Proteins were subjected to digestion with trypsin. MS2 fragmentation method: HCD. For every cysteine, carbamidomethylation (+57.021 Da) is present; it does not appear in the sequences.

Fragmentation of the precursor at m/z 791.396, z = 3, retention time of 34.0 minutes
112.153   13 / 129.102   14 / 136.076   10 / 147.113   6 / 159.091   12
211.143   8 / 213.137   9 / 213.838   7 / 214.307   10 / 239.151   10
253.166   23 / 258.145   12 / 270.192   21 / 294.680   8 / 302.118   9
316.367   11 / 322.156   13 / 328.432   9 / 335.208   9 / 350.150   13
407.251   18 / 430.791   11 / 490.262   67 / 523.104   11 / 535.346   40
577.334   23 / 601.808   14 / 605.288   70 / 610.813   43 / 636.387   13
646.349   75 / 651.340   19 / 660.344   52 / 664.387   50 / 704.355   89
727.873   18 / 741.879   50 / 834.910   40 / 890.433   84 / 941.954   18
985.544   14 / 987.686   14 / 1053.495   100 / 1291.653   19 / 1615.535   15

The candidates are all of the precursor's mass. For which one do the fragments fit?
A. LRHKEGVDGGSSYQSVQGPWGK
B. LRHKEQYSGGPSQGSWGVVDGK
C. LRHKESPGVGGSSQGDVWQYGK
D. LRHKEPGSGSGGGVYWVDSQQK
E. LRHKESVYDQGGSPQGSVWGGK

Which one? D, LRHKEPGSGSGGGVYWVDSQQK. A count of matched b and y ions gives 5 for A, 5 for B, 5 for C, 15 for D and 5 for E.

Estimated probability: 99%
Peak annotations: y1-H2O at 129.102; Imm-Y at 136.076; y1 at 147.113; Imm-W at 159.091; b2-NH3 at 253.166; y2-NH3 at 258.145; b2 at 270.192; YW-CO internal at 322.156; YW internal at 350.150; b3 at 407.251; y4 at 490.262; b4 at 535.346; b13-H2O^2 at 601.808; y5 at 605.288; b13^2 at 610.813; b14-H2O^2 at 651.340; b14^2 at 660.344; b5 at 664.387; y6 at 704.355; b15^2 at 741.879; b16^2 at 834.910; y7 at 890.433; b18^2 at 941.954; y8 at 1053.495